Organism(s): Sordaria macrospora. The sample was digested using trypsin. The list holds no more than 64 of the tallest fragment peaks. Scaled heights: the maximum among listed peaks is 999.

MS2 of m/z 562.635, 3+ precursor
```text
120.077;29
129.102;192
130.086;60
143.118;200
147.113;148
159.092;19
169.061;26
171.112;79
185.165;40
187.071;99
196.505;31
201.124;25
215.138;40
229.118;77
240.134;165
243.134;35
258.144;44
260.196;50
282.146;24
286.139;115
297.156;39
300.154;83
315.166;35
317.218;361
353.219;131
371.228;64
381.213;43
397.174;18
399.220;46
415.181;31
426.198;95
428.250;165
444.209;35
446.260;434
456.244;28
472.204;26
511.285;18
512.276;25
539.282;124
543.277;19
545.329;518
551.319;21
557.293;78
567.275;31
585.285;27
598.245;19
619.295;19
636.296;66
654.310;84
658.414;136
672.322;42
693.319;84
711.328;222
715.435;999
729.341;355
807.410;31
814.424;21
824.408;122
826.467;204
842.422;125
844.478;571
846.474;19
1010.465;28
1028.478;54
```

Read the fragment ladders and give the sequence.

The precursor at m/z 562.635 with charge 3+ has a neutral mass of 1684.883 Da.

The y-ion series, read from the C-terminus, with a start of 19.018 (water plus a proton):
y1 147.113: +128.095 = K
y2 260.196: +113.083 = L/I
y3 317.218: +57.022 = G
y4 446.260: +129.042 = E
y5 545.329: +99.069 = V
y6 658.414: +113.085 = L/I
y7 715.435: +57.021 = G
y8 844.478: +129.043 = E
MH+ exceeds the last y ion by 841.41, corresponding to an unread stretch

b ladder, starting at 1.007 for a proton, read from the N-terminus:
b2 258.144: +257.137 = a mass that would fit E + K, or R + T
b3 315.166: +57.022 = G
b4 444.209: +129.043 = E
b5 557.293: +113.084 = L/I
b6 672.322: +115.029 = D
b7 729.341: +57.019 = G
b8 842.422: +113.081 = L/I
b10 1028.478: +186.056 = a mass that would fit A + D, or E + G

Together the steps give (257.137 Da)GELDGLEGLVEGLK, with each open stretch written as its mass. Each L may be isoleucine.

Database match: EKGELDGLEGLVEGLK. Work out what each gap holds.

The gap of 257.137 is EK, calculated 257.138.
Whole peptide: calculated 1684.888 Da, measured 1684.883.

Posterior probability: 0.99
What each peak is: 129.102 is y_1-H2O, 130.086 is y_1-NH3, 143.118 is internal GL-CO, 147.113 is y_1, 169.061 is internal GE-H2O, 171.112 is internal GL, 187.071 is internal GE, 201.124 is internal LD-CO, 215.138 is internal EL-CO, 229.118 is internal LD, 240.134 is b_2-H2O, 243.134 is internal EL, 258.144 is b_2, 260.196 is y_2, 282.146 is internal GEL-H2O, 286.139 is internal LDG, 297.156 is b_3-H2O, 300.154 is internal GEL, 315.166 is b_3, 317.218 is y_3, 399.220 is internal LDGL, 415.181 is internal GELD, 426.198 is b_4-H2O, 428.250 is y_4-H2O, 444.209 is b_4, 446.260 is y_4, 539.282 is b_5-H2O, 545.329 is y_5, 557.293 is b_5, 654.310 is b_6-H2O, 658.414 is y_6, 672.322 is b_6, 711.328 is b_7-H2O, 715.435 is y_7, 729.341 is b_7, 814.424 is a_8, 824.408 is b_8-H2O, 826.467 is y_8-H2O, 842.422 is b_8, 844.478 is y_8, 1028.478 is b_10